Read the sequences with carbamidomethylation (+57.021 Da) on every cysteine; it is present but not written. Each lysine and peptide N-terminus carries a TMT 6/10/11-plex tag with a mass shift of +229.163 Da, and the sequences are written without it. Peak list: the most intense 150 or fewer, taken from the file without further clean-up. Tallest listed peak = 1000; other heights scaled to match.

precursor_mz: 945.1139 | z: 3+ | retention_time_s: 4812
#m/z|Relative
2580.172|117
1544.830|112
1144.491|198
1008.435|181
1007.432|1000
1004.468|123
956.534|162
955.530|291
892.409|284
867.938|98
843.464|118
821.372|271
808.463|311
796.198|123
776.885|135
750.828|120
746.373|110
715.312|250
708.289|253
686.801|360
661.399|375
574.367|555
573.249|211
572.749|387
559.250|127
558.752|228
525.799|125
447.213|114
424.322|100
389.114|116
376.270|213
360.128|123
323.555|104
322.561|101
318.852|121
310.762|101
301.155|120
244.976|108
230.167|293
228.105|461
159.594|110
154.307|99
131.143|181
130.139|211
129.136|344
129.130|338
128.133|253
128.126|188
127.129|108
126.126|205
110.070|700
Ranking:
1. GCCTIADHIN[Deamidated]GATNYFFSPTK	very high
Theoretical neutral mass: 2832.3617 Da
Mass error: -14.7 ppm
Bond coverage: 14 of 20
Observed mass: 2832.320 Da
What each peak is:
ion	m/z
y1	376.27
y3	574.37
y4	661.40
y5	808.46
y6	955.53
b2	447.21
b4	708.29
b5	821.37
b6	892.41
b7	1007.43
b8	1144.49
b8++	572.75
b10++	686.80
b11++	715.31
b12++	750.83
H immonium	110.07
tag ion	230.17
tag reporter	126.13
tag reporter	127.13
tag reporter	128.13
tag reporter	128.13
tag reporter	129.13
tag reporter	129.14
tag reporter	130.14
tag reporter	131.14
b8++ iso1	573.25
y6 iso1	956.53
b7 iso1	1008.44

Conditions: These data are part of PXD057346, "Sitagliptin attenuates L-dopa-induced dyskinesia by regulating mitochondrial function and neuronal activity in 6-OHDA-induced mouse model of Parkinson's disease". The biological source of the sample is Mus musculus. Experimental condition: run type: fraction series; material: striatum; mixed conditions: vehicle + L-dopa and sitagliptin + L-dopa; fraction: fraction 11. enzyme=trypsin. The instrument in this experiment was Orbitrap Exploris 240; ions were fragmented by HCD.